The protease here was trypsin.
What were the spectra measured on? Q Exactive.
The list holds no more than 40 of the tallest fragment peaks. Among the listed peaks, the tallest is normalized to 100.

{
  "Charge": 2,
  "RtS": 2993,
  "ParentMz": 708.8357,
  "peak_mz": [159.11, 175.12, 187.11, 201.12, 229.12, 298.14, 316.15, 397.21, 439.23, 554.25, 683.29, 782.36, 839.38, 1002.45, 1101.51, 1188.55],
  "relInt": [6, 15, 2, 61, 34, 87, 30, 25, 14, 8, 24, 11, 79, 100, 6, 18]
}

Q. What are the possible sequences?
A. DLSVYGVEDYTR (prob. 0.99)

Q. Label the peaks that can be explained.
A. int. SV-28 = 159.11, y1 = 175.12, int. SV = 187.11, a2 = 201.12, b2 = 229.12, b3-18 = 298.14, b3 = 316.15, b4-18 = 397.21, y3 = 439.23, y4 = 554.25, y5 = 683.29, y6 = 782.36, y7 = 839.38, y8 = 1002.45, y9 = 1101.51, y10 = 1188.55

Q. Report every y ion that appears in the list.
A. y1, y3, y4, y5, y6, y7, y8, y9 and y10.

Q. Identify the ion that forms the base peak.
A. The peak at m/z 1002.45 is assigned to y8, which represents the last 8 residues (YGVEDYTR), charge 1+.